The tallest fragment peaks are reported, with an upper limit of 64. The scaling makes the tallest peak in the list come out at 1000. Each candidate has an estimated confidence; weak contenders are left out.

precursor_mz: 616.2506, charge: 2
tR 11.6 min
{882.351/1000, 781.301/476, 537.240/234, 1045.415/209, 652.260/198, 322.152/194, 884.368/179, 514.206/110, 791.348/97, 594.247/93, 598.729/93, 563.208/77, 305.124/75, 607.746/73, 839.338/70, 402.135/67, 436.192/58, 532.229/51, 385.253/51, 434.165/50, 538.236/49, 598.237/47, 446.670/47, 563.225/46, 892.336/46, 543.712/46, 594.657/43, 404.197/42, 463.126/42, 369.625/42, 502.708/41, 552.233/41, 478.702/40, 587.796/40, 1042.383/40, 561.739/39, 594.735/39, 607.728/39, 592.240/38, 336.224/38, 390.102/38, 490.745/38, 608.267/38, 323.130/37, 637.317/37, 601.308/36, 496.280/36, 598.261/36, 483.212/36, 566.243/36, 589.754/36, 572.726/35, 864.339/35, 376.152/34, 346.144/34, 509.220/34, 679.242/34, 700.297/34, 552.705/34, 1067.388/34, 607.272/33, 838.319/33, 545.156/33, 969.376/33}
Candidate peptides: {"WYTEDTC(+57.02)TR": 0.99}
Modified residues: carbamidomethylation on C7; Chemical formula: C52H74N14O19S; Stretches of unproven order: C7-R9
Labelled peaks: y3 at 436.192; y4 at 537.240; y5 at 652.260; y6 at 781.301; y7 at 882.351; y8 at 1045.415; y7-H2O at 864.339; y8-H2O++ at 514.206; a2 at 322.152; prec-NH3++ at 607.746

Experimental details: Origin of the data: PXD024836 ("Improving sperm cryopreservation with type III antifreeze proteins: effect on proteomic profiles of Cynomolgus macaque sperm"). Conditions of this sample: organism: Macaca fascicularis; material: sperm. The proteins had been digested by trypsin. Instrument of acquisition: timsTOF Pro.